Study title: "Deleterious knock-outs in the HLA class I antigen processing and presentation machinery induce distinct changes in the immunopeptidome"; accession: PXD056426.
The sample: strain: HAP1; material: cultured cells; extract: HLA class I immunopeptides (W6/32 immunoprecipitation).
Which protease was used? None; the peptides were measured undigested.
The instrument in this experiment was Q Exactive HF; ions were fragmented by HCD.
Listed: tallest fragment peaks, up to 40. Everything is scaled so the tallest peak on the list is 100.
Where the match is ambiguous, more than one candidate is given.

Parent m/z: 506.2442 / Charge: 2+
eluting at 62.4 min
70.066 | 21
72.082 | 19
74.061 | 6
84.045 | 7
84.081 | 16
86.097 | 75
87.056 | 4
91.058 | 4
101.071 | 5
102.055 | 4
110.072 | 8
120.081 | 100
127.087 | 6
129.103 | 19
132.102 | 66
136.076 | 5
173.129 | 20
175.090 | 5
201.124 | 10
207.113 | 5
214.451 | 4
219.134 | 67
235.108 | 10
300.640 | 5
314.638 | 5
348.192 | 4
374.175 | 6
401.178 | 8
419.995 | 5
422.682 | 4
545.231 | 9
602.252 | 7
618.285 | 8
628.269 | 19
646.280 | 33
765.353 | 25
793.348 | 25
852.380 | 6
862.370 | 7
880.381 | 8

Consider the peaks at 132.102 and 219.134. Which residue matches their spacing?
Taking the difference yields 87.032, in agreement with serine (S), residue mass 87.032.

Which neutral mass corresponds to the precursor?
1010.474 Da, which is the difference m/z − 1.00728 multiplied by 2.

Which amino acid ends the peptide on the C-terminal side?
The residue is leucine or isoleucine (L/I).

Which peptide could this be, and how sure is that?
1. REDSGTFSL	0.99

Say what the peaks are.
T immonium: 74.061
E-18 immonium: 84.045
L/I immonium: 86.097
E immonium: 102.055
F immonium: 120.081
y1: 132.102
y2-18: 201.124
FS-28 internal: 207.113
y2: 219.134
FS internal: 235.108
b6-18^2: 314.638
y3-18: 348.192
b3: 401.178
b5: 545.231
a6: 618.285
b6-18: 628.269
b6: 646.280
a7: 765.353
b7: 793.348
a8: 852.380
b8-18: 862.370
b8: 880.381

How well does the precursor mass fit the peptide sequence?
A theoretical m/z of 506.2407 puts the error at +6.9 ppm.

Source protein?
Interferon-inducible double-stranded RNA-dependent protein kinase activator A (PRKRA, O75569), residues 15 to 23.